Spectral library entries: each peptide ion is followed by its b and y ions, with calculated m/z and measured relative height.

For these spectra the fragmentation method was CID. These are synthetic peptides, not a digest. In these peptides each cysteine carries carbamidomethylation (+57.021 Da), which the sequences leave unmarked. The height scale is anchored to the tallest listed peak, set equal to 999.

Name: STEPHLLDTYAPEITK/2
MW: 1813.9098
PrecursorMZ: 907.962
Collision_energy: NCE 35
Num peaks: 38
318.130 3 b3
361.245 31 y3
415.182 3 b4
447.222 3 b8(2+)
490.287 9 y4
519.261 2 y9(2+)
552.241 57 b5
579.277 3 b10(2+)
587.340 297 y5
614.796 4 b11(2+)
632.345 4 y11(2+)
658.377 137 y6
663.322 4 b12(2+)
665.325 153 b6
700.875 112 y12(2+)
727.844 11 b13(2+)
749.401 999 y13(2+)
778.409 149 b7
784.386 7 b14(2+)
813.922 41 y14(2+)
821.440 82 y7
834.909 13 b15(2+)
864.446 16 y15(2+)
893.436 129 b8
922.488 203 y8
994.484 36 b9
1037.515 342 y9
1150.599 453 y10
1157.547 79 b10
1228.584 277 b11
1263.683 224 y11
1325.637 4 b12
1400.742 41 y12
1454.680 43 b13
1497.795 46 y13
1567.764 62 b14
1626.837 3 y14
1668.812 12 b15

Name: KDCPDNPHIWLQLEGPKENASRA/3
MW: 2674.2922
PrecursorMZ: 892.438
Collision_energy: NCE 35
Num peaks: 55
324.159 15 y6(2+)
333.188 53 y3
388.206 33 y7(2+)
404.160 93 b3
404.225 93 y4
414.171 34 b7(2+)
465.244 216 y9(2+)
482.701 87 b8(2+)
501.213 17 b4
518.268 148 y5
539.243 72 b9(2+)
586.307 77 y11(2+)
616.240 220 b5
632.282 114 b10(2+)
647.311 208 y6
650.336 203 y12(2+)
688.824 247 b11(2+)
730.282 172 b6
752.854 232 b12(2+)
775.406 308 y7
799.918 278 y14(2+)
809.396 165 b13(2+)
827.335 237 b7
856.460 999 y15(2+)
872.458 309 y8
873.917 356 b14(2+)
902.428 34 b15(2+)
924.989 218 y16(2+)
929.480 541 y9
964.394 151 b8
973.516 668 y17(2+)
1030.537 427 y18(2+)
1058.522 297 y10
1077.478 224 b9
1079.523 101 b18(2+)
1088.051 43 y19(2+)
1136.544 828 b19(2+)
1136.577 828 y20(2+)
1171.607 275 y11
1215.579 91 b21(2+)
1216.592 323 y21(2+)
1263.557 103 b10
1274.106 256 y22(2+)
1293.630 36 b22(2+)
1299.665 125 y12
1376.642 52 b11
1412.749 113 y13
1504.700 38 b12
1598.828 98 y14
1617.784 11 b13
1711.913 12 y15
1746.827 37 b14
1803.848 3 b15
1848.972 8 y16
1946.024 7 y17

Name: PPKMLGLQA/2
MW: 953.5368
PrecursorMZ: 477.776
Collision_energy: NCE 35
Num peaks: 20
195.113 6 b2
218.114 52 y2
227.628 16 b4(2+)
284.170 18 b5(2+)
323.208 45 b3
331.198 46 y3
369.223 66 b7(2+)
380.723 7 y7(2+)
388.219 21 y4
429.249 123 y8(2+)
433.252 999 b8(2+)
454.248 33 b4
501.303 36 y5
567.332 101 b5
624.354 48 b6
632.344 11 y6
737.438 442 b7
760.439 40 y7
857.491 192 y8
865.496 36 b8

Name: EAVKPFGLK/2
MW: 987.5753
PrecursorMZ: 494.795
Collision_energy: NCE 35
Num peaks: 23
147.113 56 y1
201.087 107 b2
232.647 2 y4(2+)
260.197 21 y2
281.173 3 y5(2+)
300.155 43 b3
317.218 56 y3
336.689 25 b6(2+)
345.221 99 y6(2+)
365.200 1 b7(2+)
394.755 236 y7(2+)
421.742 6 b8(2+)
428.250 4 b4
430.274 327 y8(2+)
464.287 45 y4
525.303 1 b5
561.340 999 y5
672.372 20 b6
689.434 314 y6
729.393 31 b7
788.503 185 y7
842.477 137 b8
859.540 20 y8

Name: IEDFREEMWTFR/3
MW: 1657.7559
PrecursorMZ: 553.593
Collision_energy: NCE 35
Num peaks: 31
175.119 2 y1
212.121 1 y3(2+)
243.134 105 b2
305.161 22 y4(2+)
322.187 16 y2
331.169 3 b5(2+)
358.161 24 b3
370.681 13 y5(2+)
395.690 3 b6(2+)
423.235 85 y3
435.202 1 y6(2+)
460.211 40 b7(2+)
499.724 3 y7(2+)
505.229 4 b4
525.732 47 b8(2+)
577.774 18 y8(2+)
609.314 115 y4
618.771 35 b9(2+)
651.308 149 y9(2+)
661.330 5 b5
669.295 4 b10(2+)
708.822 999 y10(2+)
740.355 36 y5
742.829 2 b11(2+)
773.343 374 y11(2+)
790.373 4 b6
869.397 5 y6
919.416 23 b7
998.440 2 y7
1050.456 27 b8
1236.535 1 b9

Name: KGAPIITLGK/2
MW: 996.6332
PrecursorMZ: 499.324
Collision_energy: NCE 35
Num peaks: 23
147.113 16 y1
186.124 52 b2
204.134 94 y2
257.161 56 b3
266.179 1 y5(2+)
317.218 61 y3
341.218 15 b7(2+)
354.214 7 b4
371.247 51 y7(2+)
406.766 37 y8(2+)
418.266 122 y4
426.271 3 b9(2+)
435.276 4 y9(2+)
467.298 46 b5
531.350 74 y5
580.382 96 b6
644.434 27 y6
681.429 64 b7
741.487 500 y7
794.513 149 b8
812.524 144 y8
851.535 112 b9
869.545 999 y9

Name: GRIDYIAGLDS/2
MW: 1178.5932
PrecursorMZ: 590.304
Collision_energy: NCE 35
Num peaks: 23
214.130 7 b2
221.077 234 y2
327.214 11 b3
334.161 23 y3
391.182 146 y4
395.216 6 b7(2+)
423.727 104 b8(2+)
442.241 40 b4
462.219 321 y5
480.269 496 b9(2+)
537.783 999 b10(2+)
561.793 44 y10(2+)
575.304 71 y6
605.304 91 b5
718.388 552 b6
738.367 21 y7
789.425 506 b7
846.447 204 b8
853.394 2 y8
959.531 626 b9
966.478 3 y9
1074.558 26 b10
1122.579 1 y10

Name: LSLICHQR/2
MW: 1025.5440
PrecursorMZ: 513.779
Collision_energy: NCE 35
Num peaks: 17
175.119 54 y1
201.123 65 b2
300.637 59 y4(2+)
303.178 212 y2
314.207 113 b3
357.179 132 y5(2+)
413.721 723 y6(2+)
427.292 54 b4
440.236 295 y3
457.237 637 y7(2+)
587.322 22 b5
600.267 999 y4
713.351 503 y5
724.381 130 b6
826.435 165 y6
852.440 71 b7
913.467 47 y7

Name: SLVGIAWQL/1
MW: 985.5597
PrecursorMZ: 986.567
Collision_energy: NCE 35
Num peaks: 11
357.213 22 b4
446.240 138 y3
470.297 119 b5
517.277 116 y4
541.334 305 b6
630.361 53 y5
687.382 222 y6
727.414 827 b7
786.451 340 y7
855.472 999 b8
899.535 7 y8

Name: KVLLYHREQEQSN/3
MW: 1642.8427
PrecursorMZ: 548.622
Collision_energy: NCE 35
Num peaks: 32
171.131 1 b3(2+)
220.093 113 y2
228.171 9 b2
309.205 1 b5(2+)
341.255 7 b3
348.151 24 y3
377.734 35 b6(2+)
454.339 19 b4
455.785 55 b7(2+)
477.194 18 y4
514.231 27 y8(2+)
520.306 33 b8(2+)
584.335 103 b9(2+)
595.763 38 y9(2+)
605.253 8 y5
617.402 26 b5
648.857 181 b10(2+)
652.305 45 y10(2+)
708.847 209 y11(2+)
712.886 999 b11(2+)
734.295 40 y6
754.461 9 b6
756.402 580 b12(2+)
758.381 860 y12(2+)
890.396 31 y7
910.562 1 b7
1027.455 5 y8
1039.605 9 b8
1167.663 1 b9
1190.518 2 y9
1296.706 2 b10
1303.603 1 y10

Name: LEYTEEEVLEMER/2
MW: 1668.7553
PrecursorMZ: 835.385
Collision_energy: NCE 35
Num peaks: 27
243.134 44 b2
304.162 86 y2
406.197 72 b3
435.202 419 y3
453.223 5 y7(2+)
507.245 52 b4
564.245 999 y4
582.266 22 y9(2+)
632.790 13 y10(2+)
636.288 109 b5
677.329 849 y5
714.322 541 y11(2+)
765.330 127 b6
776.397 397 y6
778.843 32 y12(2+)
894.373 152 b7
905.440 386 y7
993.441 489 b8
1034.482 568 y8
1106.525 484 b9
1163.525 315 y9
1235.568 255 b10
1264.573 339 y10
1366.608 86 b11
1427.636 294 y11
1495.651 75 b12
1556.678 4 y12

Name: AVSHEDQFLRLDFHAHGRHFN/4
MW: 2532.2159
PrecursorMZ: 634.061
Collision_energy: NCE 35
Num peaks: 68
191.768 1 y4(3+)
198.106 1 b4(2+)
209.098 9 y3(2+)
258.145 13 b3
280.129 18 y2
280.140 18 y7(3+)
287.148 1 y4(2+)
320.140 2 b6(2+)
325.827 2 y8(3+)
374.850 5 y9(3+)
384.170 158 b7(2+)
384.188 158 y6(2+)
395.200 18 b10(3+)
395.204 18 b4
413.192 4 y10(3+)
417.188 14 y3
419.707 121 y7(2+)
432.895 2 b11(3+)
450.887 7 y11(3+)
457.704 2 b8(2+)
471.237 16 b12(3+)
488.236 25 y8(2+)
502.920 7 y12(3+)
514.246 4 b9(2+)
520.260 6 b13(3+)
524.246 47 b5
540.615 12 y13(3+)
561.771 521 y9(2+)
565.946 157 b14(3+)
573.289 27 y4
589.638 126 y14(3+)
619.284 24 y10(2+)
639.273 52 b6
648.838 9 b11(2+)
654.319 11 b17(3+)
670.666 64 y16(3+)
675.826 47 y11(2+)
706.352 860 b12(2+)
706.352 860 b18(3+)
713.680 292 y17(3+)
753.877 108 y12(2+)
759.367 253 y18(3+)
767.332 163 b7
767.370 163 y6
779.886 106 b13(2+)
788.377 999 y19(3+)
801.061 48 b20(3+)
810.419 16 y13(2+)
821.400 140 y20(3+)
838.407 62 y7
848.416 135 b14(2+)
883.934 197 b15(2+)
883.953 197 y14(2+)
914.400 12 b8
947.982 21 y15(2+)
952.464 8 b16(2+)
975.466 9 y8
980.974 4 b17(2+)
1005.496 17 y16(2+)
1027.484 10 b9
1059.025 8 b18(2+)
1070.017 33 y17(2+)
1122.534 6 y9
1127.554 1 b19(2+)
1138.547 1 y18(2+)
1296.670 1 b11
1411.696 4 b12
1558.765 4 b13

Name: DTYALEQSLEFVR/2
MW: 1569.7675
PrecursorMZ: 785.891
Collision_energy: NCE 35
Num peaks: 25
274.187 142 y2
380.145 104 b3
421.256 643 y3
451.182 249 b4
504.261 15 y8(2+)
550.298 999 y4
560.803 22 y9(2+)
564.266 298 b5
596.322 12 y10(2+)
663.382 291 y5
677.854 306 y11(2+)
693.309 325 b6
728.378 18 y12(2+)
750.414 507 y6
821.368 162 b7
878.473 511 y7
908.400 217 b8
1007.516 757 y8
1021.484 373 b9
1120.600 342 y9
1150.526 445 b10
1191.637 173 y10
1297.595 190 b11
1354.700 23 y11
1396.663 572 b12

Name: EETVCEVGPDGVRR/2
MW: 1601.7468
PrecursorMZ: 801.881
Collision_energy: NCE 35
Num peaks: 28
259.092 15 b2
331.220 114 y2
360.140 28 b3
378.709 15 y7(2+)
428.243 150 y8(2+)
430.288 16 y3
459.209 26 b4
487.310 999 y4
492.765 51 y9(2+)
572.780 75 y10(2+)
602.337 33 y5
619.239 30 b5
622.314 72 y11(2+)
672.838 547 y12(2+)
699.390 51 y6
737.359 608 y13(2+)
748.282 97 b6
756.411 171 y7
847.350 80 b7
855.480 85 y8
904.372 74 b8
984.522 21 y9
1001.424 7 b9
1116.451 187 b10
1144.553 15 y10
1243.621 5 y11
1428.642 113 b13
1473.711 9 y13